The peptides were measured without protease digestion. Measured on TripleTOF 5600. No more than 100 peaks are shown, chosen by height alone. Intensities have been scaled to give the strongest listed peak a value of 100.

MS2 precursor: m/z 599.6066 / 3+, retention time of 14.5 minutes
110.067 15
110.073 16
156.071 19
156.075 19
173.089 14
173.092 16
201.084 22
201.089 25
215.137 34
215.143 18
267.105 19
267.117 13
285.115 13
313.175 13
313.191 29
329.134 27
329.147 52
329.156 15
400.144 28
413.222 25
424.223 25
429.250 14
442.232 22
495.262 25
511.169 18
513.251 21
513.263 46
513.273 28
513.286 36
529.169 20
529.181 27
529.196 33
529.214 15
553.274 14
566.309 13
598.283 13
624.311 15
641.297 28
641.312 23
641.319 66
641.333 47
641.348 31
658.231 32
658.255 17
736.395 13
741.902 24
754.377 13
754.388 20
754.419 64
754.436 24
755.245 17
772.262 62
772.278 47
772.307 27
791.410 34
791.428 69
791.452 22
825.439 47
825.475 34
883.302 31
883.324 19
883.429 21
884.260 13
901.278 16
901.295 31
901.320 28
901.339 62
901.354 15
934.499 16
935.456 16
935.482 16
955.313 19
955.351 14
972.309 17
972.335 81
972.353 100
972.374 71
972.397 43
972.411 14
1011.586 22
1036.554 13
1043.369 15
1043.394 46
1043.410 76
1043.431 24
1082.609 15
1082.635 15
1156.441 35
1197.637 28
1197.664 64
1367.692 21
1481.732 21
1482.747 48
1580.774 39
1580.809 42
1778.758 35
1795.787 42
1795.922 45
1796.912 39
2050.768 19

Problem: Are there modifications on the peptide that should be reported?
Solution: No modifications to list.

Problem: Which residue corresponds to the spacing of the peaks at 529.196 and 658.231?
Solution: The match is glutamate (E): gap 129.035, residue mass 129.043.

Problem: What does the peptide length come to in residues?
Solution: Length: 16 residues.

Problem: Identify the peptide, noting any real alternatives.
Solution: AEQLAQIAAENEEDEH
P(correct): 0.99
Runners-up: none

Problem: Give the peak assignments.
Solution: 110.073 is imm. H, 156.075 is y1, 173.092 is a2, 201.089 is b2, 267.105 is y2-18, 285.115 is y2, 313.191 is QLA internal, 329.147 is b3, 400.144 is y3, 424.223 is b4-18, 442.232 is b4, 495.262 is b5-18, 511.169 is y4-18, 513.263 is b5, 529.196 is y4, 624.311 is b6-17, 641.319 is b6, 658.231 is y5, 736.395 is b7-18, 754.419 is b7, 755.245 is y6-17, 772.278 is y6, 825.439 is b8, 883.302 is y7-18, 884.260 is y7-17, 901.320 is y7, 955.313 is y8-17, 972.353 is y8, 1043.394 is y9, 1156.441 is y10

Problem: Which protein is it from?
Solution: Rho GDP-dissociation inhibitor 1 (ARHGDIA, P52565), residues 8 to 23.

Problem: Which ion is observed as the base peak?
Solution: The ion observed at m/z 972.353 is y8. It represents the last 8 residues (AENEEDEH), charge 1+.

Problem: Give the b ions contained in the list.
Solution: b2, b3, b4, b5, b6, b7 and b8.